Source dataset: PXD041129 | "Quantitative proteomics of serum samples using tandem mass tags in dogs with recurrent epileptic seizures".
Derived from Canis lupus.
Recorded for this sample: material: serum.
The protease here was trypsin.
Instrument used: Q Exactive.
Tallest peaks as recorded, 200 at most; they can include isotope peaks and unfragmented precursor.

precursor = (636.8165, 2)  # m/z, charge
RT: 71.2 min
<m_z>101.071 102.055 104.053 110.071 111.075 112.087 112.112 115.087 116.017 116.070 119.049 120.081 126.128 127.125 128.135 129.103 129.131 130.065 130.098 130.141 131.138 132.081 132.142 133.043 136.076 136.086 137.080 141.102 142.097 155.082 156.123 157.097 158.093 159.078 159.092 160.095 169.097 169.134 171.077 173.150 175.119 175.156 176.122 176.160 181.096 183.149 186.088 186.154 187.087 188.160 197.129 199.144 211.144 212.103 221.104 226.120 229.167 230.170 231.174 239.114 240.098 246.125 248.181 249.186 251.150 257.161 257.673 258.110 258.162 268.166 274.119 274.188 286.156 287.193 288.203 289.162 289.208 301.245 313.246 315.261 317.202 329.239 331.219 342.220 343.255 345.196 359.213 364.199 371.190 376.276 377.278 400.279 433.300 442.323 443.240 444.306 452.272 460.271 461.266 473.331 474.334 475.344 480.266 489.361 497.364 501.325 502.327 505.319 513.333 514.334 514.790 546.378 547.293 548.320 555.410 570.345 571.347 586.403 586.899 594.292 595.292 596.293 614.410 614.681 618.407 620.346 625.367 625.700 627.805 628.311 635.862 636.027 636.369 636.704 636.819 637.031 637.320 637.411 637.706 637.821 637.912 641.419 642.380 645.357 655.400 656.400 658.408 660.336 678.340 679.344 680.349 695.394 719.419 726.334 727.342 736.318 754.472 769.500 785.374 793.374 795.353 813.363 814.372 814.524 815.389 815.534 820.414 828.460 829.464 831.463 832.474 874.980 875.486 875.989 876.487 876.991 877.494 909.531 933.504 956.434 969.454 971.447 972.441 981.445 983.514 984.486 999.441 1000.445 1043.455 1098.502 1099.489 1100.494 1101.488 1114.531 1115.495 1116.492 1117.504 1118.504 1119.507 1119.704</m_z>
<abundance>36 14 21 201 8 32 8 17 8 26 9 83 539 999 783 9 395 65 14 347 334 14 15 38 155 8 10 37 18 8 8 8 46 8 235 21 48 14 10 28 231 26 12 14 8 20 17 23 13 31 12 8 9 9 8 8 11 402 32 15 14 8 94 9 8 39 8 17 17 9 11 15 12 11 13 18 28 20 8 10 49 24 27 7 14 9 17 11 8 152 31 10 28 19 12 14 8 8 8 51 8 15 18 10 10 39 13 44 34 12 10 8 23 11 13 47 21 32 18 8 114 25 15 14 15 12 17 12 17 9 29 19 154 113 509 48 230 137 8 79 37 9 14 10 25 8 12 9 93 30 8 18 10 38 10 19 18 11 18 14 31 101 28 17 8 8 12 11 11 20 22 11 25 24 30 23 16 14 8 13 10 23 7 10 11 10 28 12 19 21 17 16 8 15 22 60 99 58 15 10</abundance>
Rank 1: (+229.16)-SYDMSWVR
Certainty: 99%
Monoisotopic mass: 1271.6171 Da | Error: +1.0 ppm | Bond coverage: 7 of 7 | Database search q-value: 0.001 | Measured neutral mass: 1271.618 Da | Cleavage: one end was not made by the enzyme | Order not shown by the fragments: none
What each peak is: 104.053 -> immonium M | 112.087 -> immonium R-NH3 | 126.128 -> reporter | 127.125 -> reporter | 128.135 -> reporter | 129.131 -> reporter | 130.141 -> reporter | 131.138 -> reporter | 132.142 -> reporter 13C | 136.076 -> immonium Y | 137.080 -> immonium Y 13C | 158.093 -> y1-NH3 | 159.092 -> immonium W | 160.095 -> immonium W 13C | 175.119 -> y1 | 176.122 -> y1 13C | 230.170 -> tag ion | 231.174 -> tag ion 13C | 257.161 -> y2-NH3 | 258.162 -> y2-NH3 13C | 274.188 -> y2 | 289.208 -> a1 | 317.202 -> b1 | 443.240 -> y3-NH3 | 452.272 -> a2 | 460.271 -> y3 | 480.266 -> b2 | 595.292 -> b3 | 596.293 -> b3 13C | 627.805 -> precursor-H2O++ | 628.311 -> precursor-H2O++ 13C | 636.819 -> precursor++ | 637.320 -> precursor++ 13C | 637.821 -> precursor++ 13C2 | 660.336 -> y5-H2O | 678.340 -> y5 | 679.344 -> y5 13C | 680.349 -> y5 13C2 | 726.334 -> b4 | 727.342 -> b4 13C | 785.374 -> a5 | 793.374 -> y6 | 795.353 -> b5-H2O | 813.363 -> b5 | 814.372 -> b5 13C | 956.434 -> y7 | 971.447 -> a6 | 999.441 -> b6 | 1000.445 -> b6 13C